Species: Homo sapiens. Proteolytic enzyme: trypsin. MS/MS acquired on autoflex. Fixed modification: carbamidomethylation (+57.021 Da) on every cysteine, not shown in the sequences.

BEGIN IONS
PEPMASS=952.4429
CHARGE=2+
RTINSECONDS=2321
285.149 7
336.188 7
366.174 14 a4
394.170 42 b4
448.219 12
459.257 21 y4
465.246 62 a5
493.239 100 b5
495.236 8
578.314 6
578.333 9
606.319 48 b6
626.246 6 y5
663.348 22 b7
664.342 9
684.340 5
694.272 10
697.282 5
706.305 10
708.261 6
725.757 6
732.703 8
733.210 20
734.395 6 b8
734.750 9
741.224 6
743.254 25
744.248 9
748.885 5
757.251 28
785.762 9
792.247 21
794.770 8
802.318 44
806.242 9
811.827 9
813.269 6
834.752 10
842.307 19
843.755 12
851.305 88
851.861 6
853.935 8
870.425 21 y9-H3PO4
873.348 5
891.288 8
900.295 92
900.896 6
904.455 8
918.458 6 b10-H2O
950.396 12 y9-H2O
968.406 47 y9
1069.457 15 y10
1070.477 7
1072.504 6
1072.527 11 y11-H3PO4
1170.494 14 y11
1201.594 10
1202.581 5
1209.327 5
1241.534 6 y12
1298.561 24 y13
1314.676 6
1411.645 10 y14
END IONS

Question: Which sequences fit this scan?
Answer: [-17.0265]-QPGQVIGATTPSTGS[+79.9663]PTNK
Posterior probability: 0.90
Could also be: nothing close

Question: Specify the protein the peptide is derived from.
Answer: YEATS domain-containing protein 2 (YEATS2, Q9ULM3), residues 505 to 523.